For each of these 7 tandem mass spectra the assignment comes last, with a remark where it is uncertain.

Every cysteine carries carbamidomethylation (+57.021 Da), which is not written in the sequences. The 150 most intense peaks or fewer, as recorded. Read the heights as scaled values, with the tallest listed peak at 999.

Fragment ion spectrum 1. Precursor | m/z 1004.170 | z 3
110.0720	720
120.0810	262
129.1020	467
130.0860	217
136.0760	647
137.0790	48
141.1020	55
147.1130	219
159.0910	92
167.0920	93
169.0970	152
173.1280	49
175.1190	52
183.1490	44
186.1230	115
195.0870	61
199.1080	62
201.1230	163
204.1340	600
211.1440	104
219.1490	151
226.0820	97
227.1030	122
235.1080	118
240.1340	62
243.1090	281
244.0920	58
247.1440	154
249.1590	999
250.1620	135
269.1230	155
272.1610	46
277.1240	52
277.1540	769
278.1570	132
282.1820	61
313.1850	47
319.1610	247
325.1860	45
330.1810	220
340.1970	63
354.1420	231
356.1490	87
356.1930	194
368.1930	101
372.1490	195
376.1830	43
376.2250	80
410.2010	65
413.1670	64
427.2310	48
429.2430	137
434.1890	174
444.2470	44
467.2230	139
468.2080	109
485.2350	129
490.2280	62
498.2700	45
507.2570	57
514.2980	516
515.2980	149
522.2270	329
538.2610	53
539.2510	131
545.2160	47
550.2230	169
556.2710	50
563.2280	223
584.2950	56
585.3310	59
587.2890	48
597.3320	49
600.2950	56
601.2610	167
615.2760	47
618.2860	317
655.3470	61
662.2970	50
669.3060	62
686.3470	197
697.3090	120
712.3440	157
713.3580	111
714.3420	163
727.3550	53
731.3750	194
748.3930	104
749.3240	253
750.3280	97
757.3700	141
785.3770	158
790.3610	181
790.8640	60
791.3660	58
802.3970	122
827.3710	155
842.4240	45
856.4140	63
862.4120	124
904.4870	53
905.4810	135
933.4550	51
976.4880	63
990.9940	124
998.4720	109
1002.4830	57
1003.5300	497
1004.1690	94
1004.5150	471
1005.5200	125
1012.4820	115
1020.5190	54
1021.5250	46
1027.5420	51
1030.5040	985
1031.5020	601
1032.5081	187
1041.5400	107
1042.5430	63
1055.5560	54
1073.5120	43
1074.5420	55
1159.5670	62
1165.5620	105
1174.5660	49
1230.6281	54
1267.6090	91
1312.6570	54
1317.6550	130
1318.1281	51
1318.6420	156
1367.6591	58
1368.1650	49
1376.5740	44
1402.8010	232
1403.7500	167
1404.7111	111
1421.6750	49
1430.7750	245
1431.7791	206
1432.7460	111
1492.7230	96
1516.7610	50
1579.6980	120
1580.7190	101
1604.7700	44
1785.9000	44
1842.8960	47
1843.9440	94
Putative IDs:
* YLVTWSNRPISIPEEGHPALSVEDDGK as its M+1 isotope - almost certain
Explained peaks:
imm. H: 110.07
y1-H2O: 129.10
y1-NH3: 130.09
imm. Y: 136.08
imm. Y iso1: 137.08
PA-CO internal: 141.10
y1: 147.11
imm. W: 159.09
GH-CO internal: 167.09
PA internal: 169.10
VT-CO internal: 173.13
PI-CO internal: 183.15
y2-H2O: 186.12
GH internal: 195.09
PE-CO internal: 199.11
VT internal: 201.12
y2: 204.13
PI internal: 211.14
PE internal: 227.10
a2: 249.16
a2 iso1: 250.16
ALS internal: 272.16
b2: 277.15
b2 iso1: 278.16
PAL internal: 282.18
y3: 319.16
b3: 376.23
PEEG internal: 413.17
y4: 434.19
y9++: 467.22
y5-H2O: 545.22
PEEGH internal: 550.22
y5: 563.23
y11++: 584.30
y6: 662.30
y7: 749.32
y7 iso1: 750.33
y15++: 790.36
y15++ iso1: 790.86
y15++ iso2: 791.37
y8: 862.41
y9: 933.46
y10-H2O: 1012.48
b8: 1020.52
b8 iso1: 1021.53
y10: 1030.50
y10 iso1: 1031.50
y10 iso2: 1032.51
b19++: 1074.54
y22-NH3++: 1165.56
y24++: 1317.66
b12: 1430.78
b12 iso1: 1431.78
y15: 1579.70
b15: 1785.90

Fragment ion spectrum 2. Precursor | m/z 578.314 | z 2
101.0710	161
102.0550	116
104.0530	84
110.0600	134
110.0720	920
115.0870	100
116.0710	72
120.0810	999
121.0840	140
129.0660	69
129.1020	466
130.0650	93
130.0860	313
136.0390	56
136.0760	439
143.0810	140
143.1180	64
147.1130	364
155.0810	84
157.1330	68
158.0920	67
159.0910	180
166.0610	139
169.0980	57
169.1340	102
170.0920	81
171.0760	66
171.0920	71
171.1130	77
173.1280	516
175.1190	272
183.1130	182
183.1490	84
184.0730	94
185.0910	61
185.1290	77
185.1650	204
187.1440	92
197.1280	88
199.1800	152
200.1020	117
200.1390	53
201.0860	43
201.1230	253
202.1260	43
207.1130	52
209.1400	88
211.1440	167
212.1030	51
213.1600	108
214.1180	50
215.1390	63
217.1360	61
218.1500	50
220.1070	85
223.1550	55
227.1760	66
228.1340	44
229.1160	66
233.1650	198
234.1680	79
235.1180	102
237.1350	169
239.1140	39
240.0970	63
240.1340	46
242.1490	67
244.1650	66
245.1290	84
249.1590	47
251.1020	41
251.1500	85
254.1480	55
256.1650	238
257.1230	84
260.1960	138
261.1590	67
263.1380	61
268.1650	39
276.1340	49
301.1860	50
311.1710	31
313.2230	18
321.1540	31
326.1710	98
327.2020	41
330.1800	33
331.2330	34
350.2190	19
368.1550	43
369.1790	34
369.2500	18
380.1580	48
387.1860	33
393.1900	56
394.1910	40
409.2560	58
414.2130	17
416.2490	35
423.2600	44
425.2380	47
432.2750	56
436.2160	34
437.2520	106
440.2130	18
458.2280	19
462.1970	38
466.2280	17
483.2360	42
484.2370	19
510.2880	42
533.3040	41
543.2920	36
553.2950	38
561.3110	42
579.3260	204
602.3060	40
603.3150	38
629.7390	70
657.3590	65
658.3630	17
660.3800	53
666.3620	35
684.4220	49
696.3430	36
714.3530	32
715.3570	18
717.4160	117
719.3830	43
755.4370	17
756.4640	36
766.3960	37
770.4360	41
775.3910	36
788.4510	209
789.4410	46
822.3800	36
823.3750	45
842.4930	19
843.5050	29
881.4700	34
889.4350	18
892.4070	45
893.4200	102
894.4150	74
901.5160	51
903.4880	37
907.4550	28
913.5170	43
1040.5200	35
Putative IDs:
* QGAQLFSYLK as its M+1 isotope - highly likely
Explained peaks:
a1: 101.07
imm. F: 120.08
imm. F iso1: 121.08
y1-H2O: 129.10
y1-NH3: 130.09
imm. Y: 136.08
y1: 147.11
a2: 158.09
b3-H2O: 239.11
b3-NH3: 240.10
b3: 257.12
y2: 260.20
b4-NH3: 368.16
y3: 423.26
y4: 510.29
y5: 657.36
y5 iso1: 658.36
b7-H2O: 714.35
b7-H2O iso1: 715.36
y6: 770.44
y7-NH3: 881.47

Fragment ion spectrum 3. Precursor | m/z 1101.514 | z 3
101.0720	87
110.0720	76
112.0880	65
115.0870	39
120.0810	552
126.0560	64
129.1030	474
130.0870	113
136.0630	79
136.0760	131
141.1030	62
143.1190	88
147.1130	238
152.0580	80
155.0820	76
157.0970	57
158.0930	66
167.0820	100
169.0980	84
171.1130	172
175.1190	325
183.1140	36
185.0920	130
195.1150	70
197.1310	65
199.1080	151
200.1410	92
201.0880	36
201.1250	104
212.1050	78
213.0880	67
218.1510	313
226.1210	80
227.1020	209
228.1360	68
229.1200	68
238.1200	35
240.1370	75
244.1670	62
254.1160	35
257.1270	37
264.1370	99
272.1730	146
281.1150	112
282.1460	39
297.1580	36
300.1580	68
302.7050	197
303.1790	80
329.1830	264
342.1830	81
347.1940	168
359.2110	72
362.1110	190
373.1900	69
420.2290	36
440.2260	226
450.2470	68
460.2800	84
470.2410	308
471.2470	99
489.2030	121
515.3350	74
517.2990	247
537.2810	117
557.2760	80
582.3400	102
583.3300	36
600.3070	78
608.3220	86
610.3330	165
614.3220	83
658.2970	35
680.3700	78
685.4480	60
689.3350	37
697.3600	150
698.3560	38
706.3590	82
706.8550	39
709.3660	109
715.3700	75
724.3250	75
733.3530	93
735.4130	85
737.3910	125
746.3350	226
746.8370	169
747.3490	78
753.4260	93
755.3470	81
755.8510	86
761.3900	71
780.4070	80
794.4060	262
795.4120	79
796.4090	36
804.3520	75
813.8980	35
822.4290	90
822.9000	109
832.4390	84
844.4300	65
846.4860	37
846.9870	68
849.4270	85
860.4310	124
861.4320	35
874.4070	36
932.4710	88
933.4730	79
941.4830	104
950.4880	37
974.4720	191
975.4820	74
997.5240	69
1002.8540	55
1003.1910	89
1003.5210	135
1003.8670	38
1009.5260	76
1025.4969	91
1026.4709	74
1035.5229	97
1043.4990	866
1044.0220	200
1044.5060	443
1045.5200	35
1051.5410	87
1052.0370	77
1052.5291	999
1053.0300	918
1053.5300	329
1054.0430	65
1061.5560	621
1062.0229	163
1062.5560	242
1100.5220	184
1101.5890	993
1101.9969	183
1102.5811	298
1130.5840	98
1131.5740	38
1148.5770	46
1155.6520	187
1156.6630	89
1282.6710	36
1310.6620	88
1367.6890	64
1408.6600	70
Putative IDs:
* GVGIQQGLPSSISPPFQPPS[Phospho]PTTS[Phospho]ATASFQR as its M+2 isotope - less likely
* GVGIQQGLPSSIS[Phospho]PPFQPPSPTTS[Phospho]ATASFQR as its M+2 isotope - less likely
* GVGIQQGLPSSISPPFQPPSPTT[Phospho]S[Phospho]ATASFQR as its M+2 isotope - less likely
* GVGIQQGLPSSISPPFQPPSPT[Phospho]TS[Phospho]ATASFQR as its M+2 isotope - less likely
Explained peaks for the first candidate:
imm. Q: 101.07
imm. R-NH3: 112.09
imm. F: 120.08
a2: 129.10
b2: 157.10
y1-NH3: 158.09
y1: 175.12
y2: 303.18
y3: 450.25
y4: 537.28
b6: 583.33
y5: 608.32
y12-H3PO4++: 658.30
y6: 709.37
b8-H2O: 735.41
b8: 753.43
y14-H3PO4++: 755.35
y14-H3PO4++ iso1: 755.85
y7: 780.41
y8-H3PO4: 849.43
y9-H3PO4: 950.49
y10-H3PO4: 1051.54
y11-H3PO4: 1148.58

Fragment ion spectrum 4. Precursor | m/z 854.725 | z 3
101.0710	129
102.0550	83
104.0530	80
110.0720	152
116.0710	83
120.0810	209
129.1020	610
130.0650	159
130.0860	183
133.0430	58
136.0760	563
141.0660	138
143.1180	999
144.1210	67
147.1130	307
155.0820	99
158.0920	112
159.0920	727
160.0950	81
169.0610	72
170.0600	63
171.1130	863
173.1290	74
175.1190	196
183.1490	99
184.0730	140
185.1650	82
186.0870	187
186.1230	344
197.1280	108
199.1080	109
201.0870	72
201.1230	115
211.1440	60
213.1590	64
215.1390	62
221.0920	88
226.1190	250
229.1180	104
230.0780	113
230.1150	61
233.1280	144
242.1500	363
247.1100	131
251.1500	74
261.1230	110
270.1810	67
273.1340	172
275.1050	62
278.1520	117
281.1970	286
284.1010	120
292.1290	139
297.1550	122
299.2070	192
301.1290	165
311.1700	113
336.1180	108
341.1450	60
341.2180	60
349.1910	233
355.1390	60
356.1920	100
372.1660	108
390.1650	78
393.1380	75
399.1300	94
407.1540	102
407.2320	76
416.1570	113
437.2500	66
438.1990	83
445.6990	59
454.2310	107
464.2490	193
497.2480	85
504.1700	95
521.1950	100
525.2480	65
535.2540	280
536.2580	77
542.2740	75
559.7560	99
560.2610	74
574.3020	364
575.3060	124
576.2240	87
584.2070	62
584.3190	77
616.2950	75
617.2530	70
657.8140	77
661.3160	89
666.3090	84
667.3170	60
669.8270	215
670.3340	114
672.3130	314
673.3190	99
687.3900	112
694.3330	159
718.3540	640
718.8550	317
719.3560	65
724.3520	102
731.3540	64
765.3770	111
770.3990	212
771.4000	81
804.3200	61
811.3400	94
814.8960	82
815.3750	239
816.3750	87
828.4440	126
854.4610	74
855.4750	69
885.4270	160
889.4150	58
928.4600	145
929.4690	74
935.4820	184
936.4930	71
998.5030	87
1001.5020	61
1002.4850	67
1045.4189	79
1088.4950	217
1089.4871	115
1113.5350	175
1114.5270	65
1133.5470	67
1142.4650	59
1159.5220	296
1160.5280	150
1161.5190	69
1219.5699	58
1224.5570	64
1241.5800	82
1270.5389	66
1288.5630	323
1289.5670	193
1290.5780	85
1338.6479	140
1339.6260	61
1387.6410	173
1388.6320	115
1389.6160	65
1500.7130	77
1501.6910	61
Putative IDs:
* AVANWNDYGALVEACIE[Methyl]HGEAMK - highly likely
Explained peaks:
imm. E: 102.06
imm. M: 104.05
imm. H: 110.07
y1-H2O: 129.10
y1-NH3: 130.09
imm. C(cam): 133.04
imm. Y: 136.08
a2: 143.12
a2 iso1: 144.12
y1: 147.11
AN-CO internal: 158.09
imm. W: 159.09
imm. W iso1: 160.10
b2: 171.11
LV-CO internal: 185.17
AN internal: 186.09
EA internal: 201.09
VE-CO internal: 201.12
LV internal: 213.16
YG internal: 221.09
VE internal: 229.12
ND internal: 230.08
b3: 242.15
y2-NH3: 261.12
NW-CO internal: 273.13
y2: 278.15
YGA internal: 292.13
NW internal: 301.13
DYG internal: 336.12
GALV internal: 341.22
y3: 349.19
b4: 356.19
ANW internal: 372.17
NDY internal: 393.14
DYGA internal: 407.15
WND internal: 416.16
b5-NH3: 525.25
y5: 535.25
y5 iso1: 536.26
b5: 542.27
y6: 672.31
y6 iso1: 673.32
y12++: 694.33
y15++: 814.90
y7: 815.38
y7 iso1: 816.38
y8: 928.46
y8 iso1: 929.47
b10-NH3: 1045.42
y9: 1088.50
y10: 1159.52
y10 iso1: 1160.53
y11-H2O: 1270.54
y11: 1288.56
y11 iso1: 1289.57
y11 iso2: 1290.58
y12: 1387.64
y13: 1500.71

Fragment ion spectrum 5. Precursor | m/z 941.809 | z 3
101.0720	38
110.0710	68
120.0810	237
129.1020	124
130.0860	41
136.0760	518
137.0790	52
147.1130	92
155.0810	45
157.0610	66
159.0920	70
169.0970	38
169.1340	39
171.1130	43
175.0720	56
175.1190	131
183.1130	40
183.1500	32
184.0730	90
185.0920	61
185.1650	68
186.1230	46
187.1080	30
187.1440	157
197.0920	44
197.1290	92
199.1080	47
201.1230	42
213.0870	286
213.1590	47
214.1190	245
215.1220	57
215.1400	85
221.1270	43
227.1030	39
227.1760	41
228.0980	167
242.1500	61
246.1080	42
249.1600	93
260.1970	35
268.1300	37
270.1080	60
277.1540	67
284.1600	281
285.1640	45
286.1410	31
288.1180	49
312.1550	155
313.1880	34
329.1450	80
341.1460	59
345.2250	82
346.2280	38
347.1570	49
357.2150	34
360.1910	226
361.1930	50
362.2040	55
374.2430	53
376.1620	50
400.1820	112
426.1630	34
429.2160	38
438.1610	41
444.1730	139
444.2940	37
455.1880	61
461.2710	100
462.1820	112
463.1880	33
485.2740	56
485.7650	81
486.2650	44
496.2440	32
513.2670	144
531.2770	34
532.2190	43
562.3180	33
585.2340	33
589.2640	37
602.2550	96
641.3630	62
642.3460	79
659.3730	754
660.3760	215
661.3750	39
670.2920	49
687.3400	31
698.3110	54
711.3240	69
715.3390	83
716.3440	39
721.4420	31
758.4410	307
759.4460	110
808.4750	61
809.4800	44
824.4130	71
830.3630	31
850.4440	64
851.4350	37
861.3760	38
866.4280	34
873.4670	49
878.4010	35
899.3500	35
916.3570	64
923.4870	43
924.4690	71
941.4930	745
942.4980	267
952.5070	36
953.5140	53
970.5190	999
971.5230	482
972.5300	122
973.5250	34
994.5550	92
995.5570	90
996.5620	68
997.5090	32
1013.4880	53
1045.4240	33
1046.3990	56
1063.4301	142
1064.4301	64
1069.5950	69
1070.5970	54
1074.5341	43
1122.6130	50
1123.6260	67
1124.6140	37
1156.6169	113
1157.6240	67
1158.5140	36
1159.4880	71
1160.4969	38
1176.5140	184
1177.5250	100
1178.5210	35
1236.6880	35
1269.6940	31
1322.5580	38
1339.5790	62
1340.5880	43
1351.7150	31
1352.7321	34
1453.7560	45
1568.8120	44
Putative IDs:
* SSATDPENNFIYLTISVPDVPTSNLK as its M+1 isotope - almost certain
Explained peaks:
imm. F: 120.08
y1-H2O: 129.10
y1-NH3: 130.09
imm. Y: 136.08
imm. Y iso1: 137.08
y1: 147.11
b2-H2O: 157.06
SV-H2O internal: 169.10
VP-CO internal: 169.13
PT-CO internal: 171.11
b2: 175.07
IS-H2O internal: 183.11
DP-CO internal: 185.09
SV internal: 187.11
LT-CO internal: 187.14
VP internal: 197.13
PT internal: 199.11
IS internal: 201.12
DP internal: 213.09
LT internal: 215.14
PE internal: 227.10
b3-H2O: 228.10
b3: 246.11
IY-CO internal: 249.16
y2: 260.20
PTS-H2O internal: 268.13
ATD-H2O internal: 270.11
IY internal: 277.15
SVP internal: 284.16
SVP internal iso1: 285.16
PTS internal: 286.14
ATD internal: 288.12
VPD internal: 312.16
b4-H2O: 329.15
PEN internal: 341.15
b4: 347.16
y3-NH3: 357.22
y3: 374.24
NNF internal: 376.16
PTSN internal: 400.18
b5-H2O: 444.17
PENN internal: 455.19
y4: 461.27
b5: 462.18
b5 iso1: 463.19
y9++: 485.77
y9++ iso1: 486.27
PTSNL internal: 513.27
y5: 562.32
PENNF internal: 602.26
y6-H2O: 641.36
y6-NH3: 642.35
y6: 659.37
y6 iso1: 660.38
y6 iso2: 661.38
PENNFI internal: 715.34
PENNFI internal iso1: 716.34
y7: 758.44
y7 iso1: 759.45
y8: 873.47
b9: 916.36
y9-H2O: 952.51
y9-H2O iso1: 953.51
y9: 970.52
y9 iso1: 971.52
y9 iso2: 972.53
y9 iso3: 973.53
b10-H2O: 1045.42
b10-NH3: 1046.40
b10: 1063.43
b10 iso1: 1064.43
y10: 1069.60
y10 iso1: 1070.60
y11: 1156.62
y11 iso1: 1157.62
b11-H2O: 1158.51
b11-NH3: 1159.49
b11-NH3 iso1: 1160.50
b11: 1176.51
b11 iso1: 1177.53
b11 iso2: 1178.52
y12: 1269.69
b12-NH3: 1322.56
b12: 1339.58
b12 iso1: 1340.59
y13-H2O: 1352.73

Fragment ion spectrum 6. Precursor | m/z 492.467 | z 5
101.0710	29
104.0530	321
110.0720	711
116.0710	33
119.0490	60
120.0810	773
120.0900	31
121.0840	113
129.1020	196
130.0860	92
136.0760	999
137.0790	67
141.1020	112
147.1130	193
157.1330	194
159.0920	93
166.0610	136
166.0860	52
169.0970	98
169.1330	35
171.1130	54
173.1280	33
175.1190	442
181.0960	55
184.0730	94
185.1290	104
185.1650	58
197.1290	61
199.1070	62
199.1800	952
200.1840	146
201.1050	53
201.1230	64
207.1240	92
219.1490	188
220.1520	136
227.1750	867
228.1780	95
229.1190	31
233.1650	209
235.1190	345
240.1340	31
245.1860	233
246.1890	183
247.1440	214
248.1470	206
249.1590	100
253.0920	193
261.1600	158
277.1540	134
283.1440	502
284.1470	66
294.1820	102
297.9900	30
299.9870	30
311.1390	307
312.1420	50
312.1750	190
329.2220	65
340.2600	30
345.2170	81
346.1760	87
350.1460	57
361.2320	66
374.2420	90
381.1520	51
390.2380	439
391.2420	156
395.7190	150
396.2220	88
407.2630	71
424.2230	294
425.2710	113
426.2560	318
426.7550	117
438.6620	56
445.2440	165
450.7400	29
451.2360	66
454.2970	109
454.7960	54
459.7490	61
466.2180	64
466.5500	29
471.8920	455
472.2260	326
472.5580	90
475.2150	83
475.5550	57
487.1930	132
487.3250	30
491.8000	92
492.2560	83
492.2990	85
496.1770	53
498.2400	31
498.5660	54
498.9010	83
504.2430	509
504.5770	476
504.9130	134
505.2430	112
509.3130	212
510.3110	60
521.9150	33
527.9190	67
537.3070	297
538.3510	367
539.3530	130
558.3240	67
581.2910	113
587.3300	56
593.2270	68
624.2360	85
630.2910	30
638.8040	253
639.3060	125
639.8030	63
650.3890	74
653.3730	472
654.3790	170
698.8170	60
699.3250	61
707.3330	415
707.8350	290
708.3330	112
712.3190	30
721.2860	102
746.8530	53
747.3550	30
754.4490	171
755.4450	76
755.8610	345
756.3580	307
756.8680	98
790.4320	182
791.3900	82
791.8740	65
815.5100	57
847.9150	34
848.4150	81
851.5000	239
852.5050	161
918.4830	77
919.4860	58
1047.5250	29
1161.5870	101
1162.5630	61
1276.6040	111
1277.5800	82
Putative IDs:
* IIYFIILAPHDNEQHDLLHR as its M+1 isotope - almost certain
Explained peaks:
imm. Q: 101.07
imm. H: 110.07
imm. F: 120.08
imm. F iso1: 121.08
imm. Y: 136.08
imm. Y iso1: 137.08
AP-CO internal: 141.10
LA-CO internal: 157.13
AP internal: 169.10
y1: 175.12
LA internal: 185.13
a2: 199.18
a2 iso1: 200.18
DL-CO internal: 201.12
PH-CO internal: 207.12
b2: 227.18
b2 iso1: 228.18
DL internal: 229.12
PH internal: 235.12
IY-CO internal: 249.16
HD internal: 253.09
y4-NH3++: 261.16
IY internal: 277.15
YF-CO internal: 283.14
YF-CO internal iso1: 284.15
YF internal: 311.14
YF internal iso1: 312.14
y2: 312.18
IIL internal: 340.26
PHD internal: 350.15
FII internal: 374.24
QHD internal: 381.15
b3: 390.24
b3 iso1: 391.24
y6++: 395.72
y6++ iso1: 396.22
IYF internal: 424.22
y7-H2O++: 450.74
y7-NH3++: 451.24
y7++: 459.75
y11+++: 471.89
y11+++ iso1: 472.23
y11+++ iso2: 472.56
FIIL internal: 487.33
HDNE internal: 496.18
y12+++: 504.24
y12+++ iso1: 504.58
y12+++ iso2: 504.91
y12+++ iso3: 505.24
a4: 509.31
y13+++: 527.92
b4: 537.31
y4: 538.35
y4 iso1: 539.35
y9++: 581.29
PHDNE internal: 593.23
y10-NH3++: 630.29
y10++: 638.80
y10++ iso1: 639.31
y10++ iso2: 639.80
b5: 650.39
y5: 653.37
y5 iso1: 654.38
y11-NH3++: 698.82
y11-NH3++ iso1: 699.33
y11++: 707.33
y11++ iso1: 707.84
y11++ iso2: 708.33
PHDNEQ internal: 721.29
y12-H2O++: 746.85
y12-H2O++ iso1: 747.36
y12++: 755.86
y12++ iso1: 756.36
y6: 790.43
y14++: 847.92
y14++ iso1: 848.42
y7: 918.48
y7 iso1: 919.49
y8: 1047.53
y10: 1276.60

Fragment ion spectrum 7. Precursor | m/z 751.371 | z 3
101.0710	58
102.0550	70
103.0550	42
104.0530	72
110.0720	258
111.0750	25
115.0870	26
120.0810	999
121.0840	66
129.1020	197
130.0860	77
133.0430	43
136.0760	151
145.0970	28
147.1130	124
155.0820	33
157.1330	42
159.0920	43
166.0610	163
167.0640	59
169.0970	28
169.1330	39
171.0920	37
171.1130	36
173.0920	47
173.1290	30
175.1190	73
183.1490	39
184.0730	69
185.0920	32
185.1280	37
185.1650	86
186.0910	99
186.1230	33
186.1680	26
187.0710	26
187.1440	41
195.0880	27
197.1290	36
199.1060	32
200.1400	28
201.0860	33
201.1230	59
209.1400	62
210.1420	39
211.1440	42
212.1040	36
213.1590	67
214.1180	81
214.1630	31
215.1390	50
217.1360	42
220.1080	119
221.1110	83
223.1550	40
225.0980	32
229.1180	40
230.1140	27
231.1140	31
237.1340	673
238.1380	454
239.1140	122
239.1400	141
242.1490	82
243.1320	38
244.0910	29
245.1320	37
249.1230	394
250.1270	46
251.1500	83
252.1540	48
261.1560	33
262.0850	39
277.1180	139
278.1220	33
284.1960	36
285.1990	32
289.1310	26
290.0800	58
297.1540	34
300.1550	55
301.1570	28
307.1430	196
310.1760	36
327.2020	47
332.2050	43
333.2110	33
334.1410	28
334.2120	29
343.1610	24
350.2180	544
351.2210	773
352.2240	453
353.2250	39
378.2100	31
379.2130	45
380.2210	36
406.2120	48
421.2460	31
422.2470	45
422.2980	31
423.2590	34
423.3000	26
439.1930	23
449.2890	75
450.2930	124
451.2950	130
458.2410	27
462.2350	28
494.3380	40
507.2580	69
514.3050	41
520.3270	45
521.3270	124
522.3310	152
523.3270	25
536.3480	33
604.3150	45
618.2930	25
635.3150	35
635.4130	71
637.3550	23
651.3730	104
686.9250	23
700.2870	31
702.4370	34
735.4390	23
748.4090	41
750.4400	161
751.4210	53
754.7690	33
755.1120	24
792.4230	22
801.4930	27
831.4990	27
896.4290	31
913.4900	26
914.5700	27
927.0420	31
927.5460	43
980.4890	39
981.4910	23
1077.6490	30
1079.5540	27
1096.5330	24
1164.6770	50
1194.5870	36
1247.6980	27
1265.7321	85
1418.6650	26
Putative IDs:
* FEGGVLMVSHDVTMLQTVCK as its M+1 isotope - highly likely
Explained peaks:
imm. Q: 101.07
imm. E: 102.06
imm. M: 104.05
imm. H: 110.07
imm. H iso1: 111.08
imm. F: 120.08
imm. F iso1: 121.08
y1-H2O: 129.10
y1-NH3: 130.09
imm. C(cam): 133.04
y1: 147.11
GGV internal: 214.12
EGG internal: 244.09
y4-H2O++: 245.13
a2: 249.12
a2 iso1: 250.13
b2: 277.12
b2 iso1: 278.12
y2-H2O: 289.13
y2: 307.14
GGVL internal: 327.20
b3: 334.14
EGGV internal: 343.16
y3: 406.21
VSHD internal: 439.19
y4: 507.26
y5-NH3: 618.29
y5: 635.32
y6: 748.41
y8: 980.49
y8 iso1: 981.49
y9: 1079.55
y10: 1194.59
y12: 1418.67

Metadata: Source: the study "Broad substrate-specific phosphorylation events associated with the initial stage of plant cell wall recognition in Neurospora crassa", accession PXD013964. The sample was sourced from Neurospora crassa. Digestion enzyme: trypsin. MS used: Q Exactive.